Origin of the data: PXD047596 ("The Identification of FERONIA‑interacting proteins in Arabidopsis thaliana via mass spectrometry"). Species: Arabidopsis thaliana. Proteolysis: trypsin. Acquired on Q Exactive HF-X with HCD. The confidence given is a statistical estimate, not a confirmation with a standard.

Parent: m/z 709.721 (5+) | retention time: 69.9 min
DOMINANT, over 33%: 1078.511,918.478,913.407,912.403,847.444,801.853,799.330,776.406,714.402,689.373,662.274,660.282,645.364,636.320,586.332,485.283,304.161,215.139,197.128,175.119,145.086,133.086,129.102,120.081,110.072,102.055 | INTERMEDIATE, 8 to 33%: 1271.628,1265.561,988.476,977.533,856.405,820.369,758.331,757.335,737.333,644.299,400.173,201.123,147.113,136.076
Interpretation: ELVSSHFDSGRPTDEEGVEDAFEVLHENDER
Chance of being right: 90%
Theoretical neutral mass: 3543.5662 Da; Share of listed intensity explained: 42%; Observed mass: 3543.569 Da
Peak identities:
y2 304.161
Imm-F 120.081
Imm-H 110.072
b17-H2O^2+ 913.407
y6 799.330
a2 215.139
y1 175.119
y13^2+ 801.853
a1 102.055
y5 662.274
b15-H2O^2+ 820.369
y10^2+ 644.299
y6^2+ 400.173
y12^2+ 737.333